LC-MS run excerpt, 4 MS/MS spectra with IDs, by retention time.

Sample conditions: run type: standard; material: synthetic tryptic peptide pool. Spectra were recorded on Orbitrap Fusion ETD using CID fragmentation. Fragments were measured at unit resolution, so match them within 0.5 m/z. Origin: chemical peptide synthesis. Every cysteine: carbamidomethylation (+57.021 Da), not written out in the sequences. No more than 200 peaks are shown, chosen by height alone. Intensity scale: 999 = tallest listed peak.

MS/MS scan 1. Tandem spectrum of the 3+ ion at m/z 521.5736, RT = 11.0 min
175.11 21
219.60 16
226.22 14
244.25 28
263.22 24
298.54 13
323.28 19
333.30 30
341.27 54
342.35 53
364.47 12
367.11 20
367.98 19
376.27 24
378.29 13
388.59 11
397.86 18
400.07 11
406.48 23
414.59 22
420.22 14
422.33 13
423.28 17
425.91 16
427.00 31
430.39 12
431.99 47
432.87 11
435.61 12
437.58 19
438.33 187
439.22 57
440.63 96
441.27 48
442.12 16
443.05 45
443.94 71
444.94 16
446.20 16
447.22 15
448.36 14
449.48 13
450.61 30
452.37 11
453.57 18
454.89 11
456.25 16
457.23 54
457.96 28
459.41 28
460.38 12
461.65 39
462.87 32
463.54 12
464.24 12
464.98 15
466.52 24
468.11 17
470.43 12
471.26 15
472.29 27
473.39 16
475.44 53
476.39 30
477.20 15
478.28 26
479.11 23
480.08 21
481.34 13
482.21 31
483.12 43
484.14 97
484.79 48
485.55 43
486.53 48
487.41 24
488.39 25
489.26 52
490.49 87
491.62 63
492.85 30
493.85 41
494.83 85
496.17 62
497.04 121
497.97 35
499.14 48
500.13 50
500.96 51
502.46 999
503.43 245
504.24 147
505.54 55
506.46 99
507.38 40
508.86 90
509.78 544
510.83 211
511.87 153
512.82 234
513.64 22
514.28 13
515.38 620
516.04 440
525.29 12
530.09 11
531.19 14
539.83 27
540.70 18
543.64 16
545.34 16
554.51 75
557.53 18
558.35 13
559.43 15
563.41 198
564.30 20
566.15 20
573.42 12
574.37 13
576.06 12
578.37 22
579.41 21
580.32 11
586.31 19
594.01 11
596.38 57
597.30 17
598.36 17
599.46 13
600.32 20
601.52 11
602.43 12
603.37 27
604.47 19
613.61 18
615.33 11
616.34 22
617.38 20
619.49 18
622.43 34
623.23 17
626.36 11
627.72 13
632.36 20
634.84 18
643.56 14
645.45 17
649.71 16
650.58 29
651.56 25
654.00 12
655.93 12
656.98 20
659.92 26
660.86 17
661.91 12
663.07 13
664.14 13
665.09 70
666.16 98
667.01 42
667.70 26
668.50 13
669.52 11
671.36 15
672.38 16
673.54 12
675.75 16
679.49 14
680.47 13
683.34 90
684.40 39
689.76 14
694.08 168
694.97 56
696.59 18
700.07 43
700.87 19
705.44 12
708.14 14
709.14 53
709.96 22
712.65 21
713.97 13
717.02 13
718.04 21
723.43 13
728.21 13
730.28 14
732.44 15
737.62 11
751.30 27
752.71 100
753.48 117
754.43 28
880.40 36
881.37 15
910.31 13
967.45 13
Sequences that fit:
* KSNEM[Dioxidation]EESASPPPK, probable, 90%
Elemental formula: C63H103N17O27S
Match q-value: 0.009
Peak identities:
* 244.25 = y2
* 341.27 = y3
* 438.33 = y4
* 439.22 = y4 isotope
* 440.63 = b7^2
* 484.14 = b8^2
* 515.38 = precursor-H2O^3
* 563.41 = b10^2
* 596.38 = y6
* 597.30 = y6 isotope
* 683.34 = y7
* 684.40 = y7 isotope
* 751.30 = b6
* 880.40 = b7
* 881.37 = b7 isotope

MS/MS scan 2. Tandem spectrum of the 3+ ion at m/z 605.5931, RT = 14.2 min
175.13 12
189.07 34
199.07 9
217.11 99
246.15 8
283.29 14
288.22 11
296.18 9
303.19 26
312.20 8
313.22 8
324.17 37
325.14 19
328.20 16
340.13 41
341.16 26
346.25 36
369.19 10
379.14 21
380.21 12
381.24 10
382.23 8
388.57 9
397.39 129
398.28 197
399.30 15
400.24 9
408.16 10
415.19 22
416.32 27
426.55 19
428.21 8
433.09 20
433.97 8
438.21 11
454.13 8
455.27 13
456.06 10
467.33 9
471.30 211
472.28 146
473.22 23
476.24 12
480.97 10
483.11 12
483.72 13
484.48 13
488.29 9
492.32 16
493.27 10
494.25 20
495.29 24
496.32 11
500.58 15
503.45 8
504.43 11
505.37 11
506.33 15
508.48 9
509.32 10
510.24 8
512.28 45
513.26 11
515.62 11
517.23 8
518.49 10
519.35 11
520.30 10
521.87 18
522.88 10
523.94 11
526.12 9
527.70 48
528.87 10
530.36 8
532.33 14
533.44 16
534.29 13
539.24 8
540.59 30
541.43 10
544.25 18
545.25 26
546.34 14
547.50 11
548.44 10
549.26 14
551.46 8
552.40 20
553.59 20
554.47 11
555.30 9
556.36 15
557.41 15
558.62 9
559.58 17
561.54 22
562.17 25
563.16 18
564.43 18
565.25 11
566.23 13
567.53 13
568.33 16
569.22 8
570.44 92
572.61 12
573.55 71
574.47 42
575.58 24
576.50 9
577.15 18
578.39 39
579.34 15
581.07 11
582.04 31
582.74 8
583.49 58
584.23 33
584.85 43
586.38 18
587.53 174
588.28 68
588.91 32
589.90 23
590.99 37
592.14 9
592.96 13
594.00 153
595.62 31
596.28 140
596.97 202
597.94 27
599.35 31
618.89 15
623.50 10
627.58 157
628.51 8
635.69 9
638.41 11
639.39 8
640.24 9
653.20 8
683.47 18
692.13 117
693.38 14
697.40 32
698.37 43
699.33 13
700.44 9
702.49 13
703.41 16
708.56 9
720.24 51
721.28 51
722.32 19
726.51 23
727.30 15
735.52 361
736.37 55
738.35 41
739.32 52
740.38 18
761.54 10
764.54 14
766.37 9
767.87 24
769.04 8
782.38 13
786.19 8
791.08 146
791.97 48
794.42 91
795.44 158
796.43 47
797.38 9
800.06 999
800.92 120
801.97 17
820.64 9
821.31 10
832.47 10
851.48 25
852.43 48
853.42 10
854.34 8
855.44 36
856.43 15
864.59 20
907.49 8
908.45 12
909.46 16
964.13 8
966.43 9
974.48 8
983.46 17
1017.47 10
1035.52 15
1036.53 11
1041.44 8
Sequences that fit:
* SEESENRQM[Dioxidation]M[Oxidation]EQLR, probable, 90%
Elemental formula: C68H115N23O31S2
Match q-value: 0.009
Peak identities:
* 189.07 = a2
* 217.11 = b2
* 346.25 = b3
* 398.28 = y3-H2O
* 399.30 = y3-H2O isotope
* 415.19 = b4-H2O
* 416.32 = y3
* 545.25 = y4
* 570.44 = y8^2
* 627.58 = y9^2
* 692.13 = y10^2 or y5
* 735.52 = y11^2
* 791.08 = y12-H2O^2
* 800.06 = y12^2

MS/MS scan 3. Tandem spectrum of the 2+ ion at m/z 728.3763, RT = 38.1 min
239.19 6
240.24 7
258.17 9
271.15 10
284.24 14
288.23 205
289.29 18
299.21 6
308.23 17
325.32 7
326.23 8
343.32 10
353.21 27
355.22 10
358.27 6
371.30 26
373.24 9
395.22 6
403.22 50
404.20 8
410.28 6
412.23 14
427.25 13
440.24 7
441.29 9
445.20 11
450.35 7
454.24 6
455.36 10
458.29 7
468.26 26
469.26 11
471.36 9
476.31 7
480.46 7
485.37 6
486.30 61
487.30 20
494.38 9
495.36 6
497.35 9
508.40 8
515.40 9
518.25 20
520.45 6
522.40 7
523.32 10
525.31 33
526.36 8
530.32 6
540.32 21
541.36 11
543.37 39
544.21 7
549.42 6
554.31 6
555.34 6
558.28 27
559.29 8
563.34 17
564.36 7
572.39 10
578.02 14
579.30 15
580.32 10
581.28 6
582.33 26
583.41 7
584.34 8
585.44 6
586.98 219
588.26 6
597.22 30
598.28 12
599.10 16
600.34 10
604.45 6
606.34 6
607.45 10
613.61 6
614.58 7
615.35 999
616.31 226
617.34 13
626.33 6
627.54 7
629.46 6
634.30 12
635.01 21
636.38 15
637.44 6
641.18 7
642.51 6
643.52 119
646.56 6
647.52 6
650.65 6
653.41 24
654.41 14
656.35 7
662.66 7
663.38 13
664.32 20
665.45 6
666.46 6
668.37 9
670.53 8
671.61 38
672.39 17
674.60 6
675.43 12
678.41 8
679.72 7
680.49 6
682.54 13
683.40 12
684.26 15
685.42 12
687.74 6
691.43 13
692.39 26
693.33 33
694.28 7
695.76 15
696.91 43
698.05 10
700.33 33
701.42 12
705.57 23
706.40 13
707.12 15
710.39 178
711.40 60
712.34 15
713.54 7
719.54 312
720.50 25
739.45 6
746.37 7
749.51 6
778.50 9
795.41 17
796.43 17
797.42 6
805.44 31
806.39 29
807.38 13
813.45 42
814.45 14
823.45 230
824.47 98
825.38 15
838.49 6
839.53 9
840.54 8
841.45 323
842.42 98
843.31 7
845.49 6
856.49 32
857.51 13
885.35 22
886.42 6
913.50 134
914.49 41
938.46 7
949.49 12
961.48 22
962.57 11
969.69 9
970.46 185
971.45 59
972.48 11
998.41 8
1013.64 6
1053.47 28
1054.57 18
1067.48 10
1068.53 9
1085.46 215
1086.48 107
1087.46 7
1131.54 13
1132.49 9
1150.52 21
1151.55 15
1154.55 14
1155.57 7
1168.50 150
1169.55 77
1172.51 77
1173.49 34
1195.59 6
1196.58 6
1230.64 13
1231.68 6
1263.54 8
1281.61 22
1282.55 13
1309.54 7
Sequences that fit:
* LGLSN[Deamidated]GGQIPDDLR, probable, 95%
Elemental formula: C61H102N18O23
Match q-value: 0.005
Peak identities:
* 288.23 = y2
* 353.21 = b4-H2O
* 371.30 = b4
* 403.22 = y3
* 404.20 = y3 isotope
* 468.26 = b5-H2O
* 486.30 = b5
* 487.30 = b5 isotope
* 518.25 = y4
* 525.31 = b6-H2O
* 526.36 = b6-H2O isotope
* 582.33 = b7-H2O
* 583.41 = b7-H2O isotope
* 586.98 = y11^2
* 597.22 = y5-H2O
* 598.28 = y5-H2O isotope
* 615.35 = y5
* 616.31 = y5 isotope
* 643.52 = y12^2
* 700.33 = a8
* 710.39 = b8-H2O or y6-H2O
* 719.54 = precursor-H2O^2
* 813.45 = a9
* 823.45 = b9-H2O
* 824.47 = b9-H2O isotope
* 841.45 = b9
* 842.42 = b9 isotope
* 856.49 = y7
* 857.51 = y7 isotope
* 913.50 = y8
* 914.49 = y8 isotope
* 970.46 = y9
* 971.45 = y9 isotope
* 1053.47 = b11
* 1054.57 = b11 isotope
* 1085.46 = y10
* 1086.48 = y10 isotope
* 1150.52 = b12-H2O
* 1168.50 = b12
* 1169.55 = b12 isotope
* 1172.51 = y11
* 1173.49 = y11 isotope
* 1281.61 = b13
* 1282.55 = b13 isotope

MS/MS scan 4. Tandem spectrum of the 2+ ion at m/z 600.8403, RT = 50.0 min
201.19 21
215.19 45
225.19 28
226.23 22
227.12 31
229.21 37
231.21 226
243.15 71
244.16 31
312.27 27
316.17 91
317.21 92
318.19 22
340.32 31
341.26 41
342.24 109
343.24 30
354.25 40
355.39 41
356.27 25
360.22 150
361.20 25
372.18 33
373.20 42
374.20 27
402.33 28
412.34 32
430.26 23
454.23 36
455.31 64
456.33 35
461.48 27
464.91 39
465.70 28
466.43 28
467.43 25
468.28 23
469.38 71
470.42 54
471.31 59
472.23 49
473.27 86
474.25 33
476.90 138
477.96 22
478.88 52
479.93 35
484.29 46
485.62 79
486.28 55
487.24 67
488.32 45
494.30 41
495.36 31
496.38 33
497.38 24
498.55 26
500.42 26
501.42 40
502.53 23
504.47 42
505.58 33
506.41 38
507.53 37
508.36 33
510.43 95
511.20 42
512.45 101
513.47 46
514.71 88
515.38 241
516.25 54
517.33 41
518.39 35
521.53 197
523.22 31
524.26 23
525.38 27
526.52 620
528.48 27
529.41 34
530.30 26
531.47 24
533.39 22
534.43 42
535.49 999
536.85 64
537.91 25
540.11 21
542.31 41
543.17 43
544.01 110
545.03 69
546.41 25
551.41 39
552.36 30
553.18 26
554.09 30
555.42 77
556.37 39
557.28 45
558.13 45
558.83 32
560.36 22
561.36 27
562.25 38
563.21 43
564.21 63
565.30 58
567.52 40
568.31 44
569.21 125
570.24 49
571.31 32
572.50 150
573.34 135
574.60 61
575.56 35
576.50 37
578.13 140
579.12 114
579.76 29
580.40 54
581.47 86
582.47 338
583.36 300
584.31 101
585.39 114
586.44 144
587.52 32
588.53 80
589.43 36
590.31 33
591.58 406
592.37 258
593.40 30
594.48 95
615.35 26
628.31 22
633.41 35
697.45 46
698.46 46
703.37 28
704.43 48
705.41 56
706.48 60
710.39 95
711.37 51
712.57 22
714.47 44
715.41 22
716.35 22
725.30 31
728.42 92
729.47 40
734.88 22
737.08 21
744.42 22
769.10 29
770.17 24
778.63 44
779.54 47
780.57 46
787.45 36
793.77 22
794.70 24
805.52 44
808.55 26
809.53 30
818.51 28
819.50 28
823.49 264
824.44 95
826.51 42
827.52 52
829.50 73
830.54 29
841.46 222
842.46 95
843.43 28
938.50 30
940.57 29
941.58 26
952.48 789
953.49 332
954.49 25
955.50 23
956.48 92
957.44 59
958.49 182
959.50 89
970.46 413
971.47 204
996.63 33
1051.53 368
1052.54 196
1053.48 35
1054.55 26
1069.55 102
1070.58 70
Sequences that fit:
* EIEDKILEVL, secure, 99%
Elemental formula: C54H93N11O19
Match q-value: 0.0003
Cleavage: one end was not made by the enzyme
Peak identities:
* 231.21 = y2
* 243.15 = b2
* 342.24 = y3-H2O
* 360.22 = y3
* 361.20 = y3 isotope
* 372.18 = b3
* 473.27 = y4
* 474.25 = y4 isotope
* 487.24 = b4
* 535.49 = b9^2
* 586.44 = y5
* 587.52 = y5 isotope
* 591.58 = precursor-H2O^2
* 615.35 = b5
* 710.39 = b6-H2O
* 714.47 = y6
* 715.41 = y6 isotope
* 728.42 = b6
* 729.47 = b6 isotope
* 823.49 = b7-H2O
* 829.50 = y7
* 830.54 = y7 isotope
* 841.46 = b7
* 842.46 = b7 isotope
* 940.57 = y8-H2O
* 952.48 = b8-H2O
* 953.49 = b8-H2O isotope
* 958.49 = y8
* 959.50 = y8 isotope
* 970.46 = b8
* 971.47 = b8 isotope
* 1051.53 = b9-H2O
* 1069.55 = b9
* 1070.58 = b9 isotope